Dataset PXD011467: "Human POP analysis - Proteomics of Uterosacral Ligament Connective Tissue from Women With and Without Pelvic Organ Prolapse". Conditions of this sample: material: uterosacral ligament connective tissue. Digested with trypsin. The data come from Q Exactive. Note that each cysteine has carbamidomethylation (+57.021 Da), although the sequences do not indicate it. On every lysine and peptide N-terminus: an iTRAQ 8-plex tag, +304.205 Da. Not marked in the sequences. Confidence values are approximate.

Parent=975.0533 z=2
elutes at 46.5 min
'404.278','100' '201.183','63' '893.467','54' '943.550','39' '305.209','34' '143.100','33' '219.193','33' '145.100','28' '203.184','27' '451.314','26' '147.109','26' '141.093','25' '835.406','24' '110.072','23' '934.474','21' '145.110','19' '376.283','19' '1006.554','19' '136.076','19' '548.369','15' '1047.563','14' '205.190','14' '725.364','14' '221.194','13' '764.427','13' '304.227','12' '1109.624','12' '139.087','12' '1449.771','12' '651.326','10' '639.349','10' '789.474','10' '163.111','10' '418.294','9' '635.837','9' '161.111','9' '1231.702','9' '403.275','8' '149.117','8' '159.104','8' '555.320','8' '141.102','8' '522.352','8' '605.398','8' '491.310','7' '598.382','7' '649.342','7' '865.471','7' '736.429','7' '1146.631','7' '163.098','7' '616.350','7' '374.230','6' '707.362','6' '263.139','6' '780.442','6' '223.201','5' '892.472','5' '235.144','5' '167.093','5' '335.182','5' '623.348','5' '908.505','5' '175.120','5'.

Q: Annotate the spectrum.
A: y1 = 451.314 | y2 = 548.369 | y3 = 605.398 | y5 = 789.474 | y7 = 943.550 | b1 = 404.278 | b2 = 491.310 | b4 = 764.427 | b5 = 893.467 | b6 = 1006.554 | a1 = 376.283 | a3 = 623.348 | a4 = 736.429 | a5 = 865.471 | intact tag = 305.209

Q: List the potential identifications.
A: VSCLEIPGPSGPK (99%)

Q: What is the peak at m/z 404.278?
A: The peak at m/z 404.278 is the ion b1, which here means the first residue (V), charge 1+.